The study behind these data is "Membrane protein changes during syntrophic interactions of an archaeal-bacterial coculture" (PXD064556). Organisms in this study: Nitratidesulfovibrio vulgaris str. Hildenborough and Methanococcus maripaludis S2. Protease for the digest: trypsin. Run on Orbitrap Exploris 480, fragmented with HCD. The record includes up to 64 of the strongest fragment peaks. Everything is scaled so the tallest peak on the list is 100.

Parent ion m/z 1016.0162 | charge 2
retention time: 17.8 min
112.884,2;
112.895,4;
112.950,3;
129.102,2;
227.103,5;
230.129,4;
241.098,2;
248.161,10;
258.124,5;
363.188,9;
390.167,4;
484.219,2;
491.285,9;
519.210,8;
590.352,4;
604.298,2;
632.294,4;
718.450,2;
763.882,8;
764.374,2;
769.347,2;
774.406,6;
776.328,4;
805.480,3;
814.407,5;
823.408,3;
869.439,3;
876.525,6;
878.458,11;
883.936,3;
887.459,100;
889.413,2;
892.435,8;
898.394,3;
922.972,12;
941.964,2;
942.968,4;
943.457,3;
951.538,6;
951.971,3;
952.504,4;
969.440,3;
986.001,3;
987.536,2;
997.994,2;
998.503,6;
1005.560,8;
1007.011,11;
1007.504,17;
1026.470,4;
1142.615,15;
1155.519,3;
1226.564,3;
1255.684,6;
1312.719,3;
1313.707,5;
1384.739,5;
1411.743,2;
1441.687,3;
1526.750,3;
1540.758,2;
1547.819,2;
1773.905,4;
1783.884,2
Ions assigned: 248.161 -> y2 +TK, 363.188 -> y3 +D, 491.285 -> y4 +K, 590.352 -> y5 +V, 718.450 -> y6 +K, 805.480 -> y7 +S, 876.525 -> y8 +A, 1005.560 -> y9 +E, 1142.615 -> y10 +H, 1255.684 -> y11 +I, 1384.739 -> y12 +E, 1547.819 -> y13 +Y, 774.406 -> y13^2, 1773.905 -> y15 +PE, 887.459 -> y15^2, 922.972 -> y16^2 +A, 258.124 -> b2 +WA, 484.219 -> b4 +PE, 776.328 -> b6 +YE, 889.413 -> b7 +I, 1026.470 -> b8 +H, 1155.519 -> b9 +E, 1226.564 -> b10 +A, 1441.687 -> b12 +SK, 1540.758 -> b13 +V, 1783.884 -> b15 +KD, 892.435 -> b15^2, 942.968 -> b16^2 +T, 129.102 -> y1-18, 987.536 -> y9-18, 878.458 -> y15-18^2, 883.936 -> b15-17^2, 230.129 -> a2, 1007.011 -> prec-18^2, 1007.504 -> prec-17^2, 227.103 -> int. PE, 390.167 -> int. PEY, 519.210 -> int. PEYE, 632.294 -> int. PEYEI
ID: WAPEYEIHEASKVKDTK
Probability: 0.99
PTMs: none
Calculated mass: 2030.0109 Da
Intensity explained: 79%
Cleavages seen: 15 of 16
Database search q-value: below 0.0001
Organism: Methanococcus maripaludis
Neutral mass: 2030.018 Da